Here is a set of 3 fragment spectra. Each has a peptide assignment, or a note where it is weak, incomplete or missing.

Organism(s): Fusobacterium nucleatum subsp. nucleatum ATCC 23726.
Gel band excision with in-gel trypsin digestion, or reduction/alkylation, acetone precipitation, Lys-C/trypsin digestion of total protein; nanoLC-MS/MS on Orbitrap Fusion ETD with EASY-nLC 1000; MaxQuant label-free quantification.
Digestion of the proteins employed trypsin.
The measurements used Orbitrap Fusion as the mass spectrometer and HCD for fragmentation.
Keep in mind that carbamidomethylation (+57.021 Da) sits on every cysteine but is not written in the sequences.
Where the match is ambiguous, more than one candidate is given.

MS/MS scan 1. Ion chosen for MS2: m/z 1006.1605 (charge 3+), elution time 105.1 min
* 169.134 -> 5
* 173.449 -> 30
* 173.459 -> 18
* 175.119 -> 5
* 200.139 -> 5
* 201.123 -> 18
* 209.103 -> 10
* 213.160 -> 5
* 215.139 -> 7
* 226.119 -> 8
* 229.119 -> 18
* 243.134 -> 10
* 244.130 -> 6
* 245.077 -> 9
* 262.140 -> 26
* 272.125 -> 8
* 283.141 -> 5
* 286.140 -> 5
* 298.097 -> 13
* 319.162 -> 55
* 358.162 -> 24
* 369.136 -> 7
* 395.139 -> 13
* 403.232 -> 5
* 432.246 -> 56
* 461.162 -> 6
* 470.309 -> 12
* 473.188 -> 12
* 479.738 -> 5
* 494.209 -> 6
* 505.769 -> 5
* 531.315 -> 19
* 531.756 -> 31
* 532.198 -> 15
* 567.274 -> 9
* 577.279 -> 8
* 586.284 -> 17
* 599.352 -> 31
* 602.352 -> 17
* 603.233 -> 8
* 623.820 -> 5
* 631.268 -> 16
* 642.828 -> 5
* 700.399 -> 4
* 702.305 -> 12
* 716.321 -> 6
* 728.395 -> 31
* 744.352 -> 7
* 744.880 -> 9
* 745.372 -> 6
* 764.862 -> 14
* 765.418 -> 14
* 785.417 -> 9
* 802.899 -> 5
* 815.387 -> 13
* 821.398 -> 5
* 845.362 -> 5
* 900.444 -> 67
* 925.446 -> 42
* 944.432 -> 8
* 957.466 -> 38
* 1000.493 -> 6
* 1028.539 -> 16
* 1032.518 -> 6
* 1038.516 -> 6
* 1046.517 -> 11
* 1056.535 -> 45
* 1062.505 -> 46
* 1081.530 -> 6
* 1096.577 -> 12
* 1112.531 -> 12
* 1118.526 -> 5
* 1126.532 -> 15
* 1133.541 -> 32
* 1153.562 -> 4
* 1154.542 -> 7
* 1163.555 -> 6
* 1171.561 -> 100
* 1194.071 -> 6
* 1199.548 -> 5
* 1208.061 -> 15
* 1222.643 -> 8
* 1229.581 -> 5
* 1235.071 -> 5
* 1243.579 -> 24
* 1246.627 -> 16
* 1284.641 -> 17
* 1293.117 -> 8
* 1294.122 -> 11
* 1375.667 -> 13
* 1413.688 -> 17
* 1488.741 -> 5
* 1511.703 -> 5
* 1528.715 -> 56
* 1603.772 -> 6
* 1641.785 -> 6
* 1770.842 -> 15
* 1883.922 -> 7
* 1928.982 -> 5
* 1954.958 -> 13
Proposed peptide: RLSLEEGDGVDLEDLELAHCYAVLGDK (50%); RLSLEEGDGVDLEDIELAHCYAVLGDK (50%)
Peak annotations under the best match:
b(11) 1171.561
b(8) 900.444
y(4) 432.246
b(14) 1528.715
y(3) 319.162
y(9) 1062.505
b(10) 1056.535
y(8) 925.446
b(9) 957.466
y(10) 1133.541
y(9)^2 531.756
b(6) 728.395
b(5) 599.352
y(2) 262.140
int DLE 358.162
b(22)^2 1243.579
y(5) 531.315
int DL 229.119
int LS 201.123
b(12) 1284.641
y(6) 602.352
b(13) 1413.688
b(11)^2 586.284
a(10) 1028.539
y(11) 1246.627
b(21)^2 1208.061
b(16) 1770.842
b(20)^2 1126.532
int AHCY 532.198
b(14)^2 764.862
y(7) 765.418
int HC 298.097
b(18) 1954.958
y(12) 1375.667
int CYA 395.139
b(4) 470.309
int DLED 473.188
b(19)^2 1046.517
int AH 209.103
int LE 243.134
y(13)^2 744.880
int ED 245.077
y(10)^2 567.274
b(7) 785.417
int DGV 272.125
b(23)^2 1293.117
b(11)-18^2 577.279
int LE-28 215.139
b(11)-17 1154.542
int AHC 369.136
b(17) 1883.922
int HCY 461.162
y(2)-18 244.130
b(15) 1641.785
int CYAV 494.209
y(14) 1603.772
b(10)-18 1038.516
y(11)^2 623.820
b(22)-17^2 1235.071
int VL 213.160
y(13) 1488.741
b(12)^2 642.828
b(21)-17^2 1199.548
int LGD 286.140
b(15)^2 821.398
a(6) 700.399

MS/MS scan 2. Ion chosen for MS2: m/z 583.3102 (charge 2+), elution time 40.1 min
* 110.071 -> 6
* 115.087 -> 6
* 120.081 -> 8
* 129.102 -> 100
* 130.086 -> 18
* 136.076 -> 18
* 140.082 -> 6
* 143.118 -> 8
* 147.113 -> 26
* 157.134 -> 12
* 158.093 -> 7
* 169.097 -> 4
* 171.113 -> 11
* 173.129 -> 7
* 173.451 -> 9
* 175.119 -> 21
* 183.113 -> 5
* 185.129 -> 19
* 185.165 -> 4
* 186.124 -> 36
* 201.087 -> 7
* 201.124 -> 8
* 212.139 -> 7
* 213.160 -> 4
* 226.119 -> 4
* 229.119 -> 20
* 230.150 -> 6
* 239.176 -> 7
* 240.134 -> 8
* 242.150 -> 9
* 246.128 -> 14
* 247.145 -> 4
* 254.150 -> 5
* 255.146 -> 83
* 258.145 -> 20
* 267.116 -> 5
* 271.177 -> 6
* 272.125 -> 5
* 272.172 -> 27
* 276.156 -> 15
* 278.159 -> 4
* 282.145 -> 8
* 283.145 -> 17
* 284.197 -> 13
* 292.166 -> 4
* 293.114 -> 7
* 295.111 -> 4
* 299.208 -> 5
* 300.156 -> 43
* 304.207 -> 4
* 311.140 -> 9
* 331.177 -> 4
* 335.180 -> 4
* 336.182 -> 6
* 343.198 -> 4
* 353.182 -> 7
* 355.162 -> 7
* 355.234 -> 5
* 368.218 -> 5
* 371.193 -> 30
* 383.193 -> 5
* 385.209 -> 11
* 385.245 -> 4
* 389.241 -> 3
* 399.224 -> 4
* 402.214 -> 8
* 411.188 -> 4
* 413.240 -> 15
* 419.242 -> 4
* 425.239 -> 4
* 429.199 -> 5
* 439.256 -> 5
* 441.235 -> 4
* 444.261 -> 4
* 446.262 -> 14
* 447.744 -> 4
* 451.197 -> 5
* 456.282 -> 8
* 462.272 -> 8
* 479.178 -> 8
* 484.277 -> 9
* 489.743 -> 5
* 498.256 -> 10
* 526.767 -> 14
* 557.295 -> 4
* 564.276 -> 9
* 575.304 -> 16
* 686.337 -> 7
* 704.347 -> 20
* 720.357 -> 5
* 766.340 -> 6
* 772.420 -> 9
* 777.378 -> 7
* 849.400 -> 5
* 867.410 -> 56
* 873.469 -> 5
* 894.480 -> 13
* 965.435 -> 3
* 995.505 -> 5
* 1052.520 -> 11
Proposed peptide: LGKYEEGIEK (98%)
Error: +2.7 ppm
Bonds covered: 9 of 9
Peak annotations:
y(1)-18 129.102
y(7) 867.410
int EGI 300.156
y(1) 147.113
y(6) 704.347
y(2)-18 258.145
Imm-Y 136.076
y(1)-17 130.086
y(5) 575.304
y(2) 276.156
y(9)^2 526.767
y(4) 446.262
b(2) 171.113
y(9) 1052.520
y(8)^2 498.256
int EGI-18 282.145
int YEEG 479.178
a(2) 143.118
b(4) 462.272
b(7) 777.378
y(6)-18 686.337
y(8) 995.505
y(7)-18 849.400
y(8)-17^2 489.743
int EEGI 429.199
b(6) 720.357
b(3) 299.208
y(5)-18 557.295
b(4)-18 444.261
y(3) 389.241

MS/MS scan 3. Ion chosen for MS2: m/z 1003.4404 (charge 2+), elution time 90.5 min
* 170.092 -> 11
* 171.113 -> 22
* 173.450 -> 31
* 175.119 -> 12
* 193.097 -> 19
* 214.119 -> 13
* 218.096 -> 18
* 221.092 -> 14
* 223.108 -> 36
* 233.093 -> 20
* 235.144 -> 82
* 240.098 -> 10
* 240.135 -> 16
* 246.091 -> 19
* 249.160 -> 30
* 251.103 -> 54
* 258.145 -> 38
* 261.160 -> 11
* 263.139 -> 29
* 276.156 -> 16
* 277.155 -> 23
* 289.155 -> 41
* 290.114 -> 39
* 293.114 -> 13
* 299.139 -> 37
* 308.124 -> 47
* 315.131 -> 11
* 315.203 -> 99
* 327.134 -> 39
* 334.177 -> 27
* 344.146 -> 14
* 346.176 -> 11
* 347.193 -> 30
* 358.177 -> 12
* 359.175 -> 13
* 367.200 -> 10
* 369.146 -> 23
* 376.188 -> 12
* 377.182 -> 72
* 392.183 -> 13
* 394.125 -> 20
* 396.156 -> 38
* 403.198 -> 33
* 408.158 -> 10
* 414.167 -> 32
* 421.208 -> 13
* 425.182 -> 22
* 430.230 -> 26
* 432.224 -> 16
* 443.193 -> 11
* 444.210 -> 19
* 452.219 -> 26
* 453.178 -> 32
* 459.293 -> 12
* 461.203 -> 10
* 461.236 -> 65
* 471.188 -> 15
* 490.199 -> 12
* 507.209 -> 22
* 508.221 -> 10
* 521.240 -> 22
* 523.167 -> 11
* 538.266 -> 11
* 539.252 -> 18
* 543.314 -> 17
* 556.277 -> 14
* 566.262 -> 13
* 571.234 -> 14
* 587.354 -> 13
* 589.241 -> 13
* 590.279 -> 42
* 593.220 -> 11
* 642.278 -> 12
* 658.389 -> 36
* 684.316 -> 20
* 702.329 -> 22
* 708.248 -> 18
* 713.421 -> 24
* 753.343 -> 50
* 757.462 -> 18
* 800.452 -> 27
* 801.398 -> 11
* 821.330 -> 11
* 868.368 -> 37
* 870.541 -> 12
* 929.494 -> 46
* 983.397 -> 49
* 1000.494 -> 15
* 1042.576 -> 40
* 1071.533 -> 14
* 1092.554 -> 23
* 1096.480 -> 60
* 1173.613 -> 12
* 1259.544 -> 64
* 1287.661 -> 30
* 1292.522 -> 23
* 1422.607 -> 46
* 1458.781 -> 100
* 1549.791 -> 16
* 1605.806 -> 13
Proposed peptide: IGYSYYYLDDYENAEK (99%)
Error: +1.7 ppm
Bonds covered: 13 of 15
Peak annotations:
y(4) 461.236
y(10) 1259.544
y(9) 1096.480
y(6) 753.343
y(8) 983.397
int GYS 308.124
y(11) 1422.607
y(5) 590.279
int GYS-18 290.114
y(2)-18 258.145
int YSY-18 396.156
y(7) 868.368
b(4)-18 403.198
int YSY 414.167
y(3) 347.193
b(3) 334.177
b(2) 171.113
int YLDD 507.209
int DDY 394.125
y(4)-17 444.210
y(2) 276.156
int GYSY 471.188
int LDD 344.146
b(5)-18 566.262
b(4) 421.208
int YLD 392.183
int YYY 490.199
int ENA 315.131
int DDYE 523.167